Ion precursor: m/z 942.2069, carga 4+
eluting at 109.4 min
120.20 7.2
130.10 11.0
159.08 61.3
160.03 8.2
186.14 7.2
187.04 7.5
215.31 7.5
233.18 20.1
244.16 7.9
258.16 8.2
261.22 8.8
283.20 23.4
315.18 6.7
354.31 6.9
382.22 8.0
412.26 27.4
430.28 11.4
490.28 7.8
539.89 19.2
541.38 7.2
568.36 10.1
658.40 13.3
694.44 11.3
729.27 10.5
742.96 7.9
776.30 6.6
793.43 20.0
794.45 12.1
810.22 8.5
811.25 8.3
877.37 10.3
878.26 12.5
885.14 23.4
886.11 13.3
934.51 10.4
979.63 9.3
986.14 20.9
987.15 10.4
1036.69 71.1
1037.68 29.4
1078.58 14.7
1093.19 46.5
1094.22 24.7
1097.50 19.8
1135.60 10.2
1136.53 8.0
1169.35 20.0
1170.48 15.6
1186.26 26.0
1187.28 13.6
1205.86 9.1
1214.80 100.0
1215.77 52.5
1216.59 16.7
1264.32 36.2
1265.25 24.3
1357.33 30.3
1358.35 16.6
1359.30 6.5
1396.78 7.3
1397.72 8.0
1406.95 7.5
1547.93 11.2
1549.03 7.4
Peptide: IFPGQEPANVWVGWITSDFHQYDTGFDLDRVR
Confidence: high, 99%
Next best: none found
Calculated mass: 3764.8012 Da; Precursor mass error: -0.7 ppm; Explained intensity: 56%; Bonds covered: 15 of 31; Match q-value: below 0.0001; Protein match: Ryanodine receptor 2 (Ryr2, E9Q401); Location: 1432-1463; Taxon: Mus musculus; Neutral mass: 3764.798 Da; Order taken from the database: I1-F2, P3-E6, P7-N9, S17-D18, F19-H20, Q21-D23, T24-D27, L28-D29, R30-R32
Peak labels:
120.20 7.2 = imm(F)
130.10 11.0 = unknown
159.08 61.3 = imm(W)
160.03 8.2 = unknown
186.14 7.2 = unknown
187.04 7.5 = unknown
215.31 7.5 = unknown
233.18 20.1 = a_2
244.16 7.9 = b_2-NH3
258.16 8.2 = unknown
261.22 8.8 = b_2
283.20 23.4 = unknown
315.18 6.7 = unknown
354.31 6.9 = unknown
382.22 8.0 = unknown
412.26 27.4 = y_3-H2O
430.28 11.4 = y_3
490.28 7.8 = unknown
539.89 19.2 = y_9++
541.38 7.2 = unknown
568.36 10.1 = unknown
658.40 13.3 = y_5
694.44 11.3 = unknown
729.27 10.5 = y_18+++
742.96 7.9 = y_12++
776.30 6.6 = unknown
793.43 20.0 = unknown
794.45 12.1 = unknown
810.22 8.5 = y_20+++
811.25 8.3 = unknown
877.37 10.3 = unknown
878.26 12.5 = unknown
885.14 23.4 = y_14++
886.11 13.3 = unknown
934.51 10.4 = unknown
979.63 9.3 = unknown
986.14 20.9 = y_16++
987.15 10.4 = unknown
1036.69 71.1 = y_17++
1037.68 29.4 = unknown
1078.58 14.7 = y_9
1093.19 46.5 = y_18++
1094.22 24.7 = unknown
1097.50 19.8 = unknown
1135.60 10.2 = unknown
1136.53 8.0 = unknown
1169.35 20.0 = y_30+++
1170.48 15.6 = unknown
1186.26 26.0 = y_19++
1187.28 13.6 = unknown
1205.86 9.1 = b_21++ or y_20-H2O++
1214.80 100.0 = y_20++
1215.77 52.5 = unknown
1216.59 16.7 = unknown
1264.32 36.2 = y_21++
1265.25 24.3 = unknown
1357.33 30.3 = y_22++
1358.35 16.6 = unknown
1359.30 6.5 = unknown
1396.78 7.3 = unknown
1397.72 8.0 = y_23-H2O++
1406.95 7.5 = y_23++
1547.93 11.2 = y_26++
1549.03 7.4 = unknown

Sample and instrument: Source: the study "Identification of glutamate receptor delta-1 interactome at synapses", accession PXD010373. The material is from Mus musculus. Sample details: strain: Swiss; material: brain synaptic membrane fraction; time: postnatal day 15; extract: immunoprecipitation, on-bead tryptic digest. enzyme=trypsin. Mass spectrometer Orbitrap Fusion Lumos, fragmentation HCD. Fragment masses are of low resolution, good to about 0.5 m/z.